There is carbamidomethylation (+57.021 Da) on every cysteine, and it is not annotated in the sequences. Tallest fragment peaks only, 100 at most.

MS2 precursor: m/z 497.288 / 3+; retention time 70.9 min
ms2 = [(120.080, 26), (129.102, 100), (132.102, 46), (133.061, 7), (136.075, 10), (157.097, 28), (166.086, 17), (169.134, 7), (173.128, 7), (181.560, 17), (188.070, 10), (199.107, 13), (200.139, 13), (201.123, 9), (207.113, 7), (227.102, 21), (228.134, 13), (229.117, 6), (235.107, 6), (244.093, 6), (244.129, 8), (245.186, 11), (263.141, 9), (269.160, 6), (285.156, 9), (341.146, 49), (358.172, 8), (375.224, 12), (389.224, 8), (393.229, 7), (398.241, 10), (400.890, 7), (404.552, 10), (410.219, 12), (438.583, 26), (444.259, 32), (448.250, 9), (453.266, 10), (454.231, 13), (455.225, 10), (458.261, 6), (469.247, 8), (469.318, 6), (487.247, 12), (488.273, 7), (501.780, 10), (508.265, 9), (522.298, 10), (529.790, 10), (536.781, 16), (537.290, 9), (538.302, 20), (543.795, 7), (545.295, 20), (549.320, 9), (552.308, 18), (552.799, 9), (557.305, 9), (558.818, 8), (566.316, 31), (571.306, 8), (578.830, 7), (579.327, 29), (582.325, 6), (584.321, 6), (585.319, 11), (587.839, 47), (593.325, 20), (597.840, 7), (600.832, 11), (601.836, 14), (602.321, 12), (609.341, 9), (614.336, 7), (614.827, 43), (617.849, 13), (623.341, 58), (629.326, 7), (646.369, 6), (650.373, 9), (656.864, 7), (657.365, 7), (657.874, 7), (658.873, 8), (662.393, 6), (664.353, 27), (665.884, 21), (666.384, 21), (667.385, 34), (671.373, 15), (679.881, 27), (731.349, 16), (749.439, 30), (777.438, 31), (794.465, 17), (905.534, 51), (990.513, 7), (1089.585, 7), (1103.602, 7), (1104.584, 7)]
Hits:
1. GVVHRDLKPENLL (75%)
2. GVVHRDLKPENIL (20%)
Neutral mass: 1488.842 Da
Labelled peaks (first sequence):
129.102: a2
623.341: b11^2+
905.534: b8
341.146: int(PEN)
132.102: y1
614.827: b11-NH3^2+
667.385: y11^2+
444.259: b8-H2O^2+
566.316: b10^2+
777.438: b7
749.439: a7
157.097: b2
679.881: b12^2+
664.353: b6
227.102: int(PE)
671.373: b12-NH3^2+
228.134: int(NL)
200.139: int(NL-CO)
199.107: int(PE-CO)
617.849: y10^2+
454.231: int(PENL)
245.186: y2
585.319: y5
453.266: b8^2+
201.123: int(DL-CO)
557.305: b10-H2O^2+
549.320: b5
609.341: y10-NH3^2+
508.265: int(VHRD)
658.873: y11-NH3^2+
389.224: b7^2+
393.229: b4
488.273: y4
614.336: b11-H2O^2+
229.117: int(DL)
244.093: int(EN)

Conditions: Sample species: Homo sapiens. Cleaved with chymotrypsin. Instrument and fragmentation method: Orbitrap Eclipse, HCD.